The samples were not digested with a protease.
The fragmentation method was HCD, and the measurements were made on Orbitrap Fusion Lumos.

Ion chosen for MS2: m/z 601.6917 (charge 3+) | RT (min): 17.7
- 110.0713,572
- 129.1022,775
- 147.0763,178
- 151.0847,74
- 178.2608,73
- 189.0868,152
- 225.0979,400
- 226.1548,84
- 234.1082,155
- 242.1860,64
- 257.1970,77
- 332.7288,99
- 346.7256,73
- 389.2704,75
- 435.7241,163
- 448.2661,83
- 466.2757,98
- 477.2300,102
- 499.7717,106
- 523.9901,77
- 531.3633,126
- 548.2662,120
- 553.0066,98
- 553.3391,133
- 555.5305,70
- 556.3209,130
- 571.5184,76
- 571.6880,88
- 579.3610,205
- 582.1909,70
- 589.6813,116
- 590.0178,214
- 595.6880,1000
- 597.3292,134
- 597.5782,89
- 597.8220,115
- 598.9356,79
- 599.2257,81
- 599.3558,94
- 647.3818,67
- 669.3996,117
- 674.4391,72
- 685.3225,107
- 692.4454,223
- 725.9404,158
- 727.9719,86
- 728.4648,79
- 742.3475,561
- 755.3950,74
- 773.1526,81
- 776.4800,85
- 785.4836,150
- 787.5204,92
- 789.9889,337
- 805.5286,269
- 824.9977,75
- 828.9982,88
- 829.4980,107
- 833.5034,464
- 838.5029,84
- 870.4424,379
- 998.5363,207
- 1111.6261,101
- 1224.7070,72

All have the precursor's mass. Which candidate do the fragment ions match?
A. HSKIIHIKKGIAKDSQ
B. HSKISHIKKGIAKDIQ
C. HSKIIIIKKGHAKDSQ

C, which is HSKIIIIKKGHAKDSQ.

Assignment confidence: 99%
Peak assignments:
110.0713	immonium H
147.0763	y1+
225.0979	b2+
234.1082	y2+
242.1860	int KI
257.1970	int KK
346.7256	b6++
435.7241	y8++
448.2661	b4-H2O+
466.2757	b4+
477.2300	y4+
499.7717	y9++
531.3633	b9++
548.2662	y5+
579.3610	b5+
595.6880	p-H2O+++
669.3996	y12++
674.4391	b6-H2O+
685.3225	y6+
692.4454	b6+
725.9404	y13++
727.9719	b13++
742.3475	y7+
776.4800	b14-H2O++
785.4836	b14++
787.5204	b7-H2O+
789.9889	y14++
805.5286	b7+
824.9977	y15-NH3++
828.9982	b15++
829.4980	b15++ isotope
833.5034	y15++
870.4424	y8+
998.5363	y9+
1111.6261	y10+
1224.7070	y11+